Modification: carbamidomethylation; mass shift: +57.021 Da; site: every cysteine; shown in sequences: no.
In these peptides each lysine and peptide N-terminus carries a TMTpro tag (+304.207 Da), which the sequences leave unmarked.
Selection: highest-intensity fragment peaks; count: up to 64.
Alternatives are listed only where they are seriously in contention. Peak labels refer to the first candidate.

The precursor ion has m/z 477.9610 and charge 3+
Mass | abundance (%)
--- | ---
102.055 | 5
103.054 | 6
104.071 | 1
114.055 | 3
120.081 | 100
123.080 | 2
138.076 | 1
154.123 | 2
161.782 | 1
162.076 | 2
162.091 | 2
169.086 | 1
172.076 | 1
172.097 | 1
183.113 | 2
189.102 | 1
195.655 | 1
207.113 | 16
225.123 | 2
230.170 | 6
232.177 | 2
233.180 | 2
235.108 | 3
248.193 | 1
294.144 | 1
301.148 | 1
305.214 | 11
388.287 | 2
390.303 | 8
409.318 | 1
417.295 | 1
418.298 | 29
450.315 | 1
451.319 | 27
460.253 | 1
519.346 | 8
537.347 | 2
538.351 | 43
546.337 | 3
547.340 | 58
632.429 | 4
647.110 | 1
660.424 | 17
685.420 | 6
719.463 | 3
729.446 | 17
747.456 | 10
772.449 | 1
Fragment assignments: y1 +K = 451.319 | y2 +S = 538.351 | y3 +F = 685.420 | y4 +S = 772.449 | b1 +L = 418.298 | b2 +E = 547.340 | b3 +L = 660.424 | b4 +S = 747.456 | b4-H2O = 729.446 | a1 = 390.303 | a2 = 519.346 | a3 = 632.429 | a4 = 719.463 | internal SF-CO = 207.113 | internal SF = 235.108 | Imm-E = 102.055 | Imm-F = 120.081 | whole tag = 305.214
ID: LELSFSK (0.99)
Mods: only the fixed ones
Elemental formula: C54[13C]14H112N10[15N]4O18
Calculated monoisotopic mass: 1430.8630 Da
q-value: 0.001
From protein: N-myc-interactor (NMI, Q13287)
Protein positions: 177-183
Taxon: Homo sapiens
Precursor neutral mass: 1430.861 Da
Residues the ladder does not order: none

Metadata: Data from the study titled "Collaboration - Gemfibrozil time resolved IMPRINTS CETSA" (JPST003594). Taxonomy: Homo sapiens. Conditions of this sample: strain: PC3; fraction: 17. The protein sample was treated with trypsin for digestion. Measured on Q Exactive (HCD).